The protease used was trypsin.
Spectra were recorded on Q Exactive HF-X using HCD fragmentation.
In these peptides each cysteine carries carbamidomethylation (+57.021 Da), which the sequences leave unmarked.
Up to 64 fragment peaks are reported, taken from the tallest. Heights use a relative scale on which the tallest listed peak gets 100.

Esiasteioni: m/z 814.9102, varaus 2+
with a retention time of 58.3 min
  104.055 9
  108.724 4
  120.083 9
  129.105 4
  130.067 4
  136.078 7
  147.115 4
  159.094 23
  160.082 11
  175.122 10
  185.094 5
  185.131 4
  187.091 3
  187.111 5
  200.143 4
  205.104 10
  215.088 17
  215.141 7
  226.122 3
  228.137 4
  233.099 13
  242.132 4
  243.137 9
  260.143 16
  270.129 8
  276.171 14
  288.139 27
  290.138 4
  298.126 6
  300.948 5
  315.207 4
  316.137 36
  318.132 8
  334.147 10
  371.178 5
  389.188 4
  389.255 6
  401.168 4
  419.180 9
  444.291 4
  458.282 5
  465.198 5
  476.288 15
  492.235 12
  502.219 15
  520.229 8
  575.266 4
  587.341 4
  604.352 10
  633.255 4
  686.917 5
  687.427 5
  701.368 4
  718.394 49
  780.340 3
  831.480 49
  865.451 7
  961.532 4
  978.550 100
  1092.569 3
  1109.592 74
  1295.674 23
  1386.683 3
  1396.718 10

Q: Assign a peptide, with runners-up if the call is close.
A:
- MTTWMFINQSITR (confidence 0.99)

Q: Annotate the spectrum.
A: 175.12 y1 | 276.17 y2 | 389.26 y3 | 476.29 y4 | 604.35 y5 | 718.39 y6 | 831.48 y7 | 978.55 y8 | 1109.59 y9 | 1295.67 y10 | 1396.72 y11 | 233.10 b2 | 334.15 b3 | 520.23 b4 | 458.28 y4-H2O | 701.37 y6-NH3 | 961.53 y8-NH3 | 1092.57 y9-NH3 | 215.09 b2-H2O | 316.14 b3-H2O | 502.22 b4-H2O | 633.26 b5-H2O | 205.10 a2 | 492.24 a4 | 200.14 int IN-CO | 215.14 int IT | 228.14 int IN | 260.14 int TW-CO | 270.13 int TW-H2O | 288.14 int TW | 290.14 int WM-CO | 318.13 int WM | 371.18 int TTW-H2O | 389.19 int TTW | 401.17 int TWM-H2O | 419.18 int TWM | 465.20 int WMF | 104.06 Imm-M | 120.08 Imm-F | 159.09 Imm-W

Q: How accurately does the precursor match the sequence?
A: Since the calculated m/z is 814.8998, the error works out to +12.7 ppm.

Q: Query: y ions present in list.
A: y1, y2, y3, y4, y5, y6, y7, y8, y9, y10 and y11.